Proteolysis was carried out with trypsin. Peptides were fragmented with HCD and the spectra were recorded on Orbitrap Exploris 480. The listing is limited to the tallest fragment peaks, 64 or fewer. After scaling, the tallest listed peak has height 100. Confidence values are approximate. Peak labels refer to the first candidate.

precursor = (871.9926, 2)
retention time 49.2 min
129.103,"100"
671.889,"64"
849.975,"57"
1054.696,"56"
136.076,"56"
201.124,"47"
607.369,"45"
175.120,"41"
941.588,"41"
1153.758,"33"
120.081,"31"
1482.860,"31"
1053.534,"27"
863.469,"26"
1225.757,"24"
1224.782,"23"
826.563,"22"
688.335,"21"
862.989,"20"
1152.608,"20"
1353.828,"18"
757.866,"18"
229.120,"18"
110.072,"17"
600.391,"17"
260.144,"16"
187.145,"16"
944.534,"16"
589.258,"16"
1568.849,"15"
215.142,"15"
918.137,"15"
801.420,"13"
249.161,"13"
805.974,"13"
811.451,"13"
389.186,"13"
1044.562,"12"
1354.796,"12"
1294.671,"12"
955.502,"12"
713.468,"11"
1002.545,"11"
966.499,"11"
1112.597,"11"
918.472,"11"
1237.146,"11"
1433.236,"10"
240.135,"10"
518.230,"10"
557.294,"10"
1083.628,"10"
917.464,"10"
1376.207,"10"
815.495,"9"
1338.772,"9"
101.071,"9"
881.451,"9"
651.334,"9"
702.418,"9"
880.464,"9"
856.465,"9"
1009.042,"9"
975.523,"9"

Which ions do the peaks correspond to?
y1 at 175.120, y6 at 702.418, y7 at 815.495, y8 at 944.534, y10^2 at 607.369, y11^2 at 671.889, b2 at 215.142, b10 at 1112.597, b12 at 1338.772, b14 at 1568.849, y9-NH3 at 1083.628, a2 at 187.145, prec-H2O^2 at 862.989, prec-NH3^2 at 863.469

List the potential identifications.
TLADELRELALLTER 99%

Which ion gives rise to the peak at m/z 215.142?
The ion observed at m/z 215.142 is b2. It represents the first 2 residues (TL), charge 1+.

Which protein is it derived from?
Uncharacterized protein (Dvul_2124, A0A0H3A9S9, Nitratidesulfovibrio vulgaris), residues 29 to 43.